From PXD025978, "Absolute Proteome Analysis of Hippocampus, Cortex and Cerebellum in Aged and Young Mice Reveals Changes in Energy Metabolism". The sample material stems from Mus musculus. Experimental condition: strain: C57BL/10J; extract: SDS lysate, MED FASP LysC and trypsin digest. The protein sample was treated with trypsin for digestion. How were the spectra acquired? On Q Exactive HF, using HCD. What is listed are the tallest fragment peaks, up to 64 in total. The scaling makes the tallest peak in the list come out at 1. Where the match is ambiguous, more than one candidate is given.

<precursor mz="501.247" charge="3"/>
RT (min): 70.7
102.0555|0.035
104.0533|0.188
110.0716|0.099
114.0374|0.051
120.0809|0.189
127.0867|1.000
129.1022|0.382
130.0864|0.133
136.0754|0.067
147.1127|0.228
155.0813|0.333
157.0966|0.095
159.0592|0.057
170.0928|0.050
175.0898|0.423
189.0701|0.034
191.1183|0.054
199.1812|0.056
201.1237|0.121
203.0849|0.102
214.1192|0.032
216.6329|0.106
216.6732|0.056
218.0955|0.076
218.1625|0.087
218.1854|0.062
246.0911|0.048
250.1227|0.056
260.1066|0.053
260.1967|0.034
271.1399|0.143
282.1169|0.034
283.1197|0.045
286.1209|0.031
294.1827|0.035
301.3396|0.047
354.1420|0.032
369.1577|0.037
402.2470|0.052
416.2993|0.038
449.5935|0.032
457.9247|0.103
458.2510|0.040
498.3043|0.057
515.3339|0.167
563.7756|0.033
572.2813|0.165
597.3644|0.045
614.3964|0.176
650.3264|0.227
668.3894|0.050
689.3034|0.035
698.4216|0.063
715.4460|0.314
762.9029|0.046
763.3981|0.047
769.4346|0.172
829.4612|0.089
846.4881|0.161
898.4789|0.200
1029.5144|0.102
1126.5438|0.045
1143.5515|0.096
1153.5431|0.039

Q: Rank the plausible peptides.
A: AMGVNMETARFFK (prob. 0.99)

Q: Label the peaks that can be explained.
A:
  102.06 immonium E
  104.05 immonium M
  120.08 immonium F
  129.10 y1-H2O
  130.09 y1-NH3
  147.11 y1
  175.09 a2
  203.08 b2
  260.11 b3
  271.14 int. GVN
  294.18 y2
  563.78 y9-NH3++
  572.28 y9++
  650.33 y11++
  668.39 y5
  769.43 y6
  898.48 y7
  1029.51 y8
  1126.54 y9-NH3
  1143.55 y9

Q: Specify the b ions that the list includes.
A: b2 and b3.

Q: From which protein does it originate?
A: V-type proton ATPase subunit B, kidney isoform (Atp6v1b1, Q91YH6), residues 227 to 239 (other genes whose proteins hold it: 1).

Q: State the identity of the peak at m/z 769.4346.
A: The peak at m/z 769.4346 comes from y6, that is, the last 6 residues (TARFFK), charge 1+.